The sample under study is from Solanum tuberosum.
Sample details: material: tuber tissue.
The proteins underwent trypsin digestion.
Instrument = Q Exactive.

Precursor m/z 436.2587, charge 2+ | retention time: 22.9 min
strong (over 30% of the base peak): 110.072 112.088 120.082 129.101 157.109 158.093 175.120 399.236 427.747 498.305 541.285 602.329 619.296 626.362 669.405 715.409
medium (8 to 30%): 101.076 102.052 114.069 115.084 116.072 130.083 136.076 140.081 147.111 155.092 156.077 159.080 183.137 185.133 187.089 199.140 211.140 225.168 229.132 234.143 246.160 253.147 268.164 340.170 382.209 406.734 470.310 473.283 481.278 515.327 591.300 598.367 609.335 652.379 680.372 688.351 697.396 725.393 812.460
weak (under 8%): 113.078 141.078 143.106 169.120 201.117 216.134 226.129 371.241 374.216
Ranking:
- RLEVQAR | 99%
Formula: C36H66N14O11 | Intensity explained: 47% | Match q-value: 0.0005 | Residues whose order the peaks leave open: none
Fragment ions: 175.120 (y1); 246.160 (y2); 374.216 (y3); 473.283 (y4); 602.329 (y5); 715.409 (y6); 399.236 (b3); 498.305 (b4); 626.362 (b5); 697.396 (b6); 157.109 (y1-18); 158.093 (y1-17); 229.132 (y2-17); 382.209 (b3-17); 481.278 (b4-17); 609.335 (b5-17); 680.372 (b6-17); 371.241 (a3); 470.310 (a4); 598.367 (a5); 669.405 (a6); 427.747 (precursor-17^2+); 112.088 (Imm-R-17)